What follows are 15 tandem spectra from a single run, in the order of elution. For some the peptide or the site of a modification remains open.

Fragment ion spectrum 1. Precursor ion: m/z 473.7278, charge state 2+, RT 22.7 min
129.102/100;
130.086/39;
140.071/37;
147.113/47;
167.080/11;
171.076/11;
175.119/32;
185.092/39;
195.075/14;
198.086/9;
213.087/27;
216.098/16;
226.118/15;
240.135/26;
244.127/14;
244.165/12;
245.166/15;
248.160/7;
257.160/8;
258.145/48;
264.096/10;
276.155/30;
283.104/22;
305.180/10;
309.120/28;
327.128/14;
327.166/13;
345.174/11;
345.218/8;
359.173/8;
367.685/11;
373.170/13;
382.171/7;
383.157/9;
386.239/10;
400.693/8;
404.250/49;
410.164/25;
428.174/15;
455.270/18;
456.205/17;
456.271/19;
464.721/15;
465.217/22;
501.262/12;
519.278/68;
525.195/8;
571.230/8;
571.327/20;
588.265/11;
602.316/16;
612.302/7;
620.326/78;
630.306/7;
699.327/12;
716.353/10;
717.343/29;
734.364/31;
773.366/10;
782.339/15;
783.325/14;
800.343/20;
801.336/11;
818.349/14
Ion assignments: 147.113 -> y1, 276.155 -> y2, 404.250 -> y3, 519.278 -> y4, 620.326 -> y5, 734.364 -> y6, 367.685 -> y6++, 213.087 -> b2, 327.128 -> b3, 428.174 -> b4, 800.343 -> b7, 129.102 -> y1-H2O, 130.086 -> y1-NH3, 258.145 -> y2-H2O, 386.239 -> y3-H2O, 501.262 -> y4-H2O, 602.316 -> y5-H2O, 716.353 -> y6-H2O, 717.343 -> y6-NH3, 359.173 -> y6-NH3++, 195.075 -> b2-H2O, 309.120 -> b3-H2O, 410.164 -> b4-H2O, 525.195 -> b5-H2O, 782.339 -> b7-H2O, 783.325 -> b7-NH3, 185.092 -> a2, 464.721 -> precursor-H2O++, 465.217 -> precursor-NH3++, 198.086 -> internal TN-H2O, 216.098 -> internal TN, 244.127 -> internal DK, 327.166 -> internal TDK-H2O, 345.174 -> internal TDK, 373.170 -> internal DKE
First choice: (pyro)-QTNTDKEK
Probability: 99%
Modifications: cyclisation to pyroglutamate on the N-terminus | Calculated mass: 945.4403 Da | Precursor error: +0.7 ppm | Backbone bonds with an ion: 6 of 7 | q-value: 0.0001 | Protein's organism: Homo sapiens

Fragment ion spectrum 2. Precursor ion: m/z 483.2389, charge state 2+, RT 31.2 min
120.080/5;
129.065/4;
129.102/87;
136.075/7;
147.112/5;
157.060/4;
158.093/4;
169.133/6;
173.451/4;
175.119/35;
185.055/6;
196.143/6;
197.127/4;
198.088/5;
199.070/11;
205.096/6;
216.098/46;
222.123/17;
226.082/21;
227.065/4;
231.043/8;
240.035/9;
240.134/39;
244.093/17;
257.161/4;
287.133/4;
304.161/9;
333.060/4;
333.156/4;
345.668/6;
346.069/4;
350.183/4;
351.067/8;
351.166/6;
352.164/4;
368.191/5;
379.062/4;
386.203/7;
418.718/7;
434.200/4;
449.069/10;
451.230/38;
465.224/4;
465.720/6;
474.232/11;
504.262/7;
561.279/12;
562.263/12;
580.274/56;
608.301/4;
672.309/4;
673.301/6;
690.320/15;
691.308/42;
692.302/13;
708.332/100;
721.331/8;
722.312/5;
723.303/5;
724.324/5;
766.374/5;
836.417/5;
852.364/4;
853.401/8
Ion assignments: 175.119 -> y1, 304.161 -> y2, 451.230 -> y3, 580.274 -> y4, 708.332 -> y5, 418.718 -> y6++, 386.203 -> b3, 158.093 -> y1-NH3, 287.133 -> y2-NH3, 434.200 -> y3-NH3, 562.263 -> y4-H2O, 690.320 -> y5-H2O, 691.308 -> y5-NH3, 345.668 -> y5-H2O++, 240.134 -> b2-H2O, 368.191 -> b3-H2O, 474.232 -> precursor-H2O++, 257.161 -> internal KQ, 120.080 -> immonium F
First choice: EKQEFER
Probability: 99%
Modifications: none | Calculated mass: 964.4614 Da | Precursor error: +1.9 ppm | Backbone bonds with an ion: 6 of 6 | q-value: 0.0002 | Protein's organism: Homo sapiens

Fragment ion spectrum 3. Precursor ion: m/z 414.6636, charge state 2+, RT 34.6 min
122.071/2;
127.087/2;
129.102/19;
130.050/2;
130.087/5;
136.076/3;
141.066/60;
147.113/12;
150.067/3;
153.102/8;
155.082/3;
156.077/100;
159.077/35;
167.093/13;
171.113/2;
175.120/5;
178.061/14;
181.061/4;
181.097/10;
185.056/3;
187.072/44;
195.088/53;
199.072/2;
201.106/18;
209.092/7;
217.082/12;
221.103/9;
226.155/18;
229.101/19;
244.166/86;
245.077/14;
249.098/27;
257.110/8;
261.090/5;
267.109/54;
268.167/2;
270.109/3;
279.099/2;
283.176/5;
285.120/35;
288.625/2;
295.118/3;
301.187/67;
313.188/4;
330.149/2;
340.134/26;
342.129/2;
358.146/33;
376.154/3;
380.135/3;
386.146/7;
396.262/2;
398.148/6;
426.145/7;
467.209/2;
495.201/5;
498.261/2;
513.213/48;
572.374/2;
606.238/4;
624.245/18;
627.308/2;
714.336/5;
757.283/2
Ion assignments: 156.077 -> y1, 285.120 -> y2, 513.213 -> y4, 257.110 -> y4++, 757.283 -> y6, 187.072 -> b2, 267.109 -> y2-H2O, 398.148 -> y3-H2O, 495.201 -> y4-H2O, 624.245 -> y5-H2O, 159.077 -> a2, 340.134 -> internal EPM-H2O, 342.129 -> internal DEP, 358.146 -> internal EPM
First choice: ADEPMEH
Probability: 95%
Modifications: none | Calculated mass: 827.3120 Da | Precursor error: +0.8 ppm | Backbone bonds with an ion: 5 of 6 | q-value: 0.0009 | Protein's organism: Homo sapiens

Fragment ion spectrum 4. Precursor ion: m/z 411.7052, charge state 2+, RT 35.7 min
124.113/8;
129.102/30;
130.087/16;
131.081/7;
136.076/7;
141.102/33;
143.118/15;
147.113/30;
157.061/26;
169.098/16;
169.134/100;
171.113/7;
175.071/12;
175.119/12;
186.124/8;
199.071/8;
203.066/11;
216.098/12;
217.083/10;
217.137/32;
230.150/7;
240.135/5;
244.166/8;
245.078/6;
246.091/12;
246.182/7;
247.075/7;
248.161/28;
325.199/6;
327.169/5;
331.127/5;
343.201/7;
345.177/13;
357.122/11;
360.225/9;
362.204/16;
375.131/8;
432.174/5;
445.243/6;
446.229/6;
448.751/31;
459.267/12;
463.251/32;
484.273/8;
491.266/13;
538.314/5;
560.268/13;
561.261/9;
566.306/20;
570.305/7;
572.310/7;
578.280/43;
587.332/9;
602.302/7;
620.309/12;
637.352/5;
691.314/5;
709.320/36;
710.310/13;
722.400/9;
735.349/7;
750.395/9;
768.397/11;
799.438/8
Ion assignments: 147.113 -> y1, 248.161 -> y2, 362.204 -> y3, 463.251 -> y4, 578.280 -> y5, 709.320 -> y6, 129.102 -> y1-H2O, 130.087 -> y1-NH3, 230.150 -> y2-H2O, 345.177 -> y3-NH3, 445.243 -> y4-H2O, 446.229 -> y4-NH3, 560.268 -> y5-H2O, 691.314 -> y6-H2O, 217.137 -> a2, 331.127 -> internal DTN, 432.174 -> internal DTNT
First choice: LMDTNTK
Probability: 99%
Modifications: none | Calculated mass: 821.3953 Da | Precursor error: +0.7 ppm | Backbone bonds with an ion: 6 of 6 | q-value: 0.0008 | Protein's organism: Homo sapiens

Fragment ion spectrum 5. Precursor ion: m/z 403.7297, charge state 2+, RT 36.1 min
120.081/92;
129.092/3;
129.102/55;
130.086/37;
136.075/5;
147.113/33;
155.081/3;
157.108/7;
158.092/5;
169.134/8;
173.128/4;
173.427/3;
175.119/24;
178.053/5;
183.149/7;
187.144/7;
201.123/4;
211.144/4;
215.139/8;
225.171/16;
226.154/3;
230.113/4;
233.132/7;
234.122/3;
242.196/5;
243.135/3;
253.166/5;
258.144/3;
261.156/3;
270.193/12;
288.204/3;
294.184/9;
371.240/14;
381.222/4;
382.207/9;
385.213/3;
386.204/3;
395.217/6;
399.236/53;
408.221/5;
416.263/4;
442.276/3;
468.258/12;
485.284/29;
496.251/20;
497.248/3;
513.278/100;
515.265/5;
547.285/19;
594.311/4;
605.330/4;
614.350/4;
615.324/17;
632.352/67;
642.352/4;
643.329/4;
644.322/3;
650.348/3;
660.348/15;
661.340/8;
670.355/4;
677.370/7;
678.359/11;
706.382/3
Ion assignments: 147.113 -> y1, 294.184 -> y2, 408.221 -> y4, 261.156 -> y5++, 650.348 -> y6, 399.236 -> b3, 513.278 -> b5, 660.348 -> b6, 129.102 -> y1-H2O, 130.086 -> y1-NH3, 632.352 -> y6-H2O, 381.222 -> b3-H2O, 382.207 -> b3-NH3, 496.251 -> b5-NH3, 643.329 -> b6-NH3, 371.240 -> a3, 485.284 -> a5, 395.217 -> precursor-NH3++, 215.139 -> internal EI-CO, 243.135 -> internal EI, 120.081 -> immonium F
First choice: REIGGFK
Probability: 95%
Modifications: none | Calculated mass: 805.4446 Da | Precursor error: +0.3 ppm | Backbone bonds with an ion: 5 of 6 | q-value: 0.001 | Protein's organism: Homo sapiens

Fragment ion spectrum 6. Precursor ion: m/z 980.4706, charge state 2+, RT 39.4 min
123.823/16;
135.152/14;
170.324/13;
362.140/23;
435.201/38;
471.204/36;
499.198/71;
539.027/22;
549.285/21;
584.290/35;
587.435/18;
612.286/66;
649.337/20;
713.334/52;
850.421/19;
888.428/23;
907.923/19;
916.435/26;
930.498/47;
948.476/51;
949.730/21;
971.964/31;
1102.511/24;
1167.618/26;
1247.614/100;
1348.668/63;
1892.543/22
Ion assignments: 1247.614 -> y12, 1348.668 -> y13, 362.140 -> b3, 499.198 -> b4, 612.286 -> b5, 713.334 -> b6, 435.201 -> b4-CH4SO, 649.337 -> b6-CH4SO, 471.204 -> a4, 584.290 -> a5, 948.476 -> precursor-CH4SO++, 971.964 -> precursor-NH3++
First choice: M(ox)DVHITPGTHASEHAVNK
Probability: 60%
Runners-up: anything else [40%]

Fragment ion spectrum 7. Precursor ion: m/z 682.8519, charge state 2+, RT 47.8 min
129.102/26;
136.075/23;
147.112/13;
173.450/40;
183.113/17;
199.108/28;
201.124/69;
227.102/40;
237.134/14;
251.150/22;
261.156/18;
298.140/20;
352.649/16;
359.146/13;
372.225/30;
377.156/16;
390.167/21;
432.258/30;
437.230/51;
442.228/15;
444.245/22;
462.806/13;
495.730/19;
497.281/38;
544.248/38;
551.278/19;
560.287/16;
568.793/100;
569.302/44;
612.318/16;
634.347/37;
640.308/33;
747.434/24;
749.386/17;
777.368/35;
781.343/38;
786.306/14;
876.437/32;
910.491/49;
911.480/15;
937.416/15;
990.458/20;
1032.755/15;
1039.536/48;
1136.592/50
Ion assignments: 147.112 -> y1, 261.156 -> y2, 497.281 -> y4, 634.347 -> y5, 747.434 -> y6, 910.491 -> y7, 1039.536 -> y8, 1136.592 -> y9, 568.793 -> y9++, 129.102 -> y1-H2O, 560.287 -> y9-NH3++, 201.124 -> a2, 390.167 -> internal PEY, 640.308 -> internal PEYLH, 777.368 -> internal PEYLHH, 136.075 -> immonium Y
First choice: EVPEYLHHVNK
Probability: 99%
Modifications: none | Calculated mass: 1363.6884 Da | Precursor error: +0.6 ppm | Backbone bonds with an ion: 8 of 10 | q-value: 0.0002 | Protein's organism: Homo sapiens

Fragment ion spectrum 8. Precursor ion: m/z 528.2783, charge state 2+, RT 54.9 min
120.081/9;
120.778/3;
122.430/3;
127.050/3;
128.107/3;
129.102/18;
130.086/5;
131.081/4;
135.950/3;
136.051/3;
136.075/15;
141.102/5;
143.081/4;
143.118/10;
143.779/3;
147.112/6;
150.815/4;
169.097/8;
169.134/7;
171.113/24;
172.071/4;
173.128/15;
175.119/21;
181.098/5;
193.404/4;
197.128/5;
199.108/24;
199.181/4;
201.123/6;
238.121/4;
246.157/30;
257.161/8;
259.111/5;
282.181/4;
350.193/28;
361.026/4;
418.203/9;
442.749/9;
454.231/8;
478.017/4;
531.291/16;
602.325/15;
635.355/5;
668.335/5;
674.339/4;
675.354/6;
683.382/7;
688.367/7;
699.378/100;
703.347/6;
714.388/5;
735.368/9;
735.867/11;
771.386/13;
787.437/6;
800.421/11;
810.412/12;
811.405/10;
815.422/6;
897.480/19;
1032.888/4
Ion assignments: 175.119 -> y1, 246.157 -> y2, 418.203 -> y4, 531.291 -> y5, 602.325 -> y6, 699.378 -> y7, 350.193 -> y7++, 800.421 -> y8, 897.480 -> y9, 454.231 -> b5, 238.121 -> b3-H2O, 131.081 -> a2, 141.102 -> internal PA-CO, 143.118 -> internal LG-CO, 169.097 -> internal PA, 171.113 -> internal LG, 181.098 -> internal TP-H2O, 199.108 -> internal TP, 282.181 -> internal PAL
First choice: GTPTPALGDAR
Probability: 99%
Modifications: none | Calculated mass: 1054.5407 Da | Precursor error: +1.3 ppm | Backbone bonds with an ion: 8 of 10 | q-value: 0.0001 | Protein's organism: Homo sapiens

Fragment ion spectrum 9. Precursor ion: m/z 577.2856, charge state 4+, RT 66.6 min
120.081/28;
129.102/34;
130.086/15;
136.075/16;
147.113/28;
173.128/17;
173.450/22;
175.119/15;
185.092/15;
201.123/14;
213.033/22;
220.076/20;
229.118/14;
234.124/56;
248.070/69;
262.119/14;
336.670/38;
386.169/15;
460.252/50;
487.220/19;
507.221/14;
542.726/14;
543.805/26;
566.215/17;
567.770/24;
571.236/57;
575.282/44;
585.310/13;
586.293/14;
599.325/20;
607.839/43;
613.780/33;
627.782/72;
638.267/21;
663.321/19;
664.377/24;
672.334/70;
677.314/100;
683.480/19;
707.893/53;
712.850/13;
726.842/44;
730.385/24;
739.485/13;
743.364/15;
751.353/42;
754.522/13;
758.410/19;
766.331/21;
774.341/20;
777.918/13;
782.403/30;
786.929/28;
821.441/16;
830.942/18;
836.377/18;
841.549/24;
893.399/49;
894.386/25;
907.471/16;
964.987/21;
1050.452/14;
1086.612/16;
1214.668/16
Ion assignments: 147.113 -> y1, 730.385 -> y6, 1086.612 -> y9, 543.805 -> y9++, 1214.668 -> y10, 607.839 -> y10++, 664.377 -> y11++, 707.893 -> y12++, 758.410 -> y13++, 786.929 -> y14++, 248.070 -> b2, 129.102 -> y1-H2O, 130.086 -> y1-NH3, 599.325 -> y10-NH3++, 777.918 -> y14-H2O++, 821.441 -> y15-H2O++, 907.471 -> y17-NH3++, 964.987 -> y18-NH3++, 220.076 -> a2, 136.075 -> immonium Y
First choice: SC(cam)IDGNSGTSIQSLRPHSYVK
Probability: 90%
Modifications: carbamidomethylation on C2 | Calculated mass: 2305.1121 Da | Precursor error: +0.5 ppm | Backbone bonds with an ion: 9 of 20 | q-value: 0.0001 | Protein's organism: Homo sapiens

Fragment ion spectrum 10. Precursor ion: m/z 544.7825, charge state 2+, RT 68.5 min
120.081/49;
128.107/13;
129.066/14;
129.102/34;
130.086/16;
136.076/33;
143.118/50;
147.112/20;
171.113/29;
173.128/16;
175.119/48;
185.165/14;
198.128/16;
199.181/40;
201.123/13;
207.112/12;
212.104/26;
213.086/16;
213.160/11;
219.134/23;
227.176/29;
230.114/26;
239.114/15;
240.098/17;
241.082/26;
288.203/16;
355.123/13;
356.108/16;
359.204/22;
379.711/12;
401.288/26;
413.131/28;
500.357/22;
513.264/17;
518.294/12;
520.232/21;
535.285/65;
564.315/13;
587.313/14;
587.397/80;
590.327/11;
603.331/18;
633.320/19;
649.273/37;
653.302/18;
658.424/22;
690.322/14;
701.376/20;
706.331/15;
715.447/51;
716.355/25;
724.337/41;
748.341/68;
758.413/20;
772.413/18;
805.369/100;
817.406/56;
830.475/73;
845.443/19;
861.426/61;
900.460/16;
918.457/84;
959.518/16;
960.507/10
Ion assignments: 175.119 -> y1, 518.294 -> y4, 633.320 -> y5, 748.341 -> y6, 805.369 -> y7, 918.457 -> y8, 171.113 -> b2, 143.118 -> a2
First choice: AVLGDDEITR
Probability: 90%
Modifications: none | Calculated mass: 1087.5510 Da | Precursor error: -0.5 ppm | Backbone bonds with an ion: 6 of 9

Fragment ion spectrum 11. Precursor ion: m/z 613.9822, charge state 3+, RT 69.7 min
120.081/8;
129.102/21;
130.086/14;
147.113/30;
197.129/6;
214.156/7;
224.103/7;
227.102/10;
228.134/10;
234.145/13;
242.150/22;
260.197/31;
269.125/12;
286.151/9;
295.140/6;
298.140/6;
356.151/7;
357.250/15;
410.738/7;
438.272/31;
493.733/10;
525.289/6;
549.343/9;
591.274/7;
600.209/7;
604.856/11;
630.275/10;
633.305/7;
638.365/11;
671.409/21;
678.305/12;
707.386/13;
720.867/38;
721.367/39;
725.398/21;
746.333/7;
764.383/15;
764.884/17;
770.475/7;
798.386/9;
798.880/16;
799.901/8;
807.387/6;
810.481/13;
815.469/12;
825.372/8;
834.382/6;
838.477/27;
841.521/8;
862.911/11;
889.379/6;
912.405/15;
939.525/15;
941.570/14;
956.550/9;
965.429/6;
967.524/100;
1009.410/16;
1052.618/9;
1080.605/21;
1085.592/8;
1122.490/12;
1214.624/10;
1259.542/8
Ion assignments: 147.113 -> y1, 260.197 -> y2, 357.250 -> y3, 671.409 -> y6, 770.475 -> y7, 841.521 -> y8, 956.550 -> y9, 1085.592 -> y10, 1214.624 -> y11, 720.867 -> y13++, 764.383 -> y14++, 799.901 -> y15++, 242.150 -> b3, 129.102 -> y1-H2O, 130.086 -> y1-NH3, 939.525 -> y9-NH3, 214.156 -> a3, 228.134 -> internal AVG, 721.367 -> y13++ isotope, 764.884 -> y14++ isotope
First choice: AGLASPEEEDAVGKEPLK
Probability: 99%
Modifications: none | Calculated mass: 1838.9262 Da | Precursor error: -0.8 ppm | Backbone bonds with an ion: 12 of 17 | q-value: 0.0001 | Protein's organism: Homo sapiens
Likely also present: ERPAAISIEIK, charge 2, m/z 613.86; its peaks: 286.151 -> b2, 638.365 -> b6, 725.398 -> b7, 838.477 -> b8, 941.570 -> y9, 967.524 -> b9, 1080.605 -> b10

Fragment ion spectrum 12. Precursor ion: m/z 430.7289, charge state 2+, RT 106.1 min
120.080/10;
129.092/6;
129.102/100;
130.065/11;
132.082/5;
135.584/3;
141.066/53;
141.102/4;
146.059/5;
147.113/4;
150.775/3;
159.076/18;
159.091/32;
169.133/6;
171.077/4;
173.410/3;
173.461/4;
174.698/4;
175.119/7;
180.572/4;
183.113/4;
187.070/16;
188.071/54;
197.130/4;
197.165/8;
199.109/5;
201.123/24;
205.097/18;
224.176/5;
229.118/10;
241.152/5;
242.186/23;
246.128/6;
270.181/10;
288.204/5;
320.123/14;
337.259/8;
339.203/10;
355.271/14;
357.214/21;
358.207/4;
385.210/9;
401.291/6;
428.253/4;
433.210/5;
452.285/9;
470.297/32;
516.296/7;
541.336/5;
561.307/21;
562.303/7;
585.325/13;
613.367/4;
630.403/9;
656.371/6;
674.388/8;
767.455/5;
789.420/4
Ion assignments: 205.097 -> y1, 320.123 -> y2, 433.210 -> y3, 561.307 -> y4, 674.388 -> y5, 789.420 -> y6, 187.070 -> b2, 428.253 -> b4, 541.336 -> b5, 656.371 -> b6, 159.076 -> a2, 355.271 -> internal LKL, 357.214 -> internal DLK, 470.297 -> internal DLKL, 159.091 -> immonium W
First choice: ADLKLDW
Probability: 99%
Modifications: none | Calculated mass: 859.4440 Da | Precursor error: -0.8 ppm | Backbone bonds with an ion: 6 of 6 | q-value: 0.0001 | Protein's organism: Homo sapiens

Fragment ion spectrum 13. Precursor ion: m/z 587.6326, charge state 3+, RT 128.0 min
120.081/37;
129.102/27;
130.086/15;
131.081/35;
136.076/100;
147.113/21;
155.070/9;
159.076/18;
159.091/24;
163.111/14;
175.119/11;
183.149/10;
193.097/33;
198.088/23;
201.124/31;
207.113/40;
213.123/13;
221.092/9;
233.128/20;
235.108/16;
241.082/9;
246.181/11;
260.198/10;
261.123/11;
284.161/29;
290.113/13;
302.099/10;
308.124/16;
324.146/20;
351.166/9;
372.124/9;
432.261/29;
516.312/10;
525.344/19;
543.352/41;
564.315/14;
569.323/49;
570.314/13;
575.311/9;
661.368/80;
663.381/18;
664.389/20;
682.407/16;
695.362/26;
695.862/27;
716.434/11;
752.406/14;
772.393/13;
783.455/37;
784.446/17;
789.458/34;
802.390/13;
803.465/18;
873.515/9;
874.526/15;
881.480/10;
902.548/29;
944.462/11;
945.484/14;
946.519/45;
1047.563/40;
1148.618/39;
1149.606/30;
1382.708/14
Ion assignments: 175.119 -> y1, 564.315 -> y4, 661.368 -> y5, 789.458 -> y6, 902.548 -> y7, 695.362 -> y11++, 241.082 -> b2-H2O, 120.081 -> immonium F, 159.091 -> immonium W, 695.862 -> y11++ isotope
First choice: EELGDEWLKPELFR
Probability: 90%
Modifications: none | Calculated mass: 1759.8781 Da | Precursor error: -1.2 ppm | Backbone bonds with an ion: 6 of 13 | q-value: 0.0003 | Protein's organism: Homo sapiens

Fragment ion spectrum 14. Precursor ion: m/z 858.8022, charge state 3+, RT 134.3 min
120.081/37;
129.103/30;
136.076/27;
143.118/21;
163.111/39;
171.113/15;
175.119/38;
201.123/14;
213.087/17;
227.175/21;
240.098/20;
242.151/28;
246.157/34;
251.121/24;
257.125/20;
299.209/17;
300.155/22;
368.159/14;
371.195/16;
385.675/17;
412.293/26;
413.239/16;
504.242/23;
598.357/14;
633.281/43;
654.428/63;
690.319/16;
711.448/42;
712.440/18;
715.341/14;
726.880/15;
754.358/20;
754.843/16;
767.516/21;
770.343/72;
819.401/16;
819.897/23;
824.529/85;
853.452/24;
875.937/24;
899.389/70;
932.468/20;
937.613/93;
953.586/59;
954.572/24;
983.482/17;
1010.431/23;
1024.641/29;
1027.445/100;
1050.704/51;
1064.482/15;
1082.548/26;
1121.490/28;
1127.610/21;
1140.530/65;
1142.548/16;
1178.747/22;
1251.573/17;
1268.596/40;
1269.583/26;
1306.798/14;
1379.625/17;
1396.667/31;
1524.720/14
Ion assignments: 175.119 -> y1, 246.157 -> y2, 504.242 -> y4, 633.281 -> y5, 770.343 -> y6, 385.675 -> y6++, 899.389 -> y7, 1027.445 -> y8, 1140.530 -> y9, 1268.596 -> y10, 1396.667 -> y11, 1524.720 -> y12, 819.401 -> y13++, 875.937 -> y14++, 932.468 -> y15++, 299.209 -> b3, 412.293 -> b4, 598.357 -> b6, 711.448 -> b7, 824.529 -> b8, 937.613 -> b9, 1050.704 -> b10, 1178.747 -> b11, 1306.798 -> b12, 1010.431 -> y8-NH3, 1251.573 -> y10-NH3, 1379.625 -> y11-NH3, 690.319 -> y11-NH3++, 143.118 -> internal GL-CO, 171.113 -> internal GL, 227.175 -> internal LL, 242.151 -> internal LQ, 257.125 -> internal QQ, 300.155 -> internal LGE, 371.195 -> internal IQE, 413.239 -> internal LLGE, 819.897 -> y13++ isotope
First choice: KGLLGELILLQQQIQEHEEEAR
Probability: 99%
Modifications: none | Calculated mass: 2573.3813 Da | Precursor error: +1.3 ppm | Backbone bonds with an ion: 17 of 21 | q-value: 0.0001
Likely also present: TFSHELSDFGLESTAGEIPVVAIR, charge 3, m/z 859.11; its peaks: 654.428 -> y6, 715.341 -> b6, 767.516 -> y7, 953.586 -> y9, 1121.490 -> b10

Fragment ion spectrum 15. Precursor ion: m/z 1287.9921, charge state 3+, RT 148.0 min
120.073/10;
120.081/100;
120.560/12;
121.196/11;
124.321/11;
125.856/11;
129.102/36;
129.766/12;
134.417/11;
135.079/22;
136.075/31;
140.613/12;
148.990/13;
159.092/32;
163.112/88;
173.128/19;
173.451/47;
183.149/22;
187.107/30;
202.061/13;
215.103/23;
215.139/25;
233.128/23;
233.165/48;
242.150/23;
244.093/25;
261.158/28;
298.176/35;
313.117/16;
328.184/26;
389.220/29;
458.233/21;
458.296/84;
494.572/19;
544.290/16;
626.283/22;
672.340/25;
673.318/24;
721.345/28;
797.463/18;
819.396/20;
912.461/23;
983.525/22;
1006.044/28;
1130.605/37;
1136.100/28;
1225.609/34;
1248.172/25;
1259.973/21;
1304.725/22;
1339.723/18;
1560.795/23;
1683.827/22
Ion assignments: 458.296 -> y4, 797.463 -> y7, 912.461 -> y8, 983.525 -> y9, 1225.609 -> y11, 261.158 -> b2, 389.220 -> b3, 819.396 -> b7, 129.102 -> y1-H2O, 672.340 -> b6-H2O, 673.318 -> b6-NH3, 233.165 -> a2, 120.081 -> immonium F, 136.075 -> immonium Y
First choice: FLQDSVEYC(cam)IIGVTILSQLTNEINQADTTHPLTK
Probability: 60%
Runners-up: anything else [40%]

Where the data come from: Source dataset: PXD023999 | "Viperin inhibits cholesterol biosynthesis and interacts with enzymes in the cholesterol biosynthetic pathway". This one is from Homo sapiens. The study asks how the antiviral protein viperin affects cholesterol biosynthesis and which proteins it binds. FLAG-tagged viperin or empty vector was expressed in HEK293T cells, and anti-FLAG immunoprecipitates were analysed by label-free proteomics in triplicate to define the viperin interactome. Recorded for this sample: strain: HEK293T; material: cells; genotype: 3x-FLAG-viperin overexpression; treatment: anti-FLAG pull-down; extract: anti-FLAG immunoprecipitation. Cleavage enzyme: trypsin. Spectra from Orbitrap Fusion, fragmentation method HCD.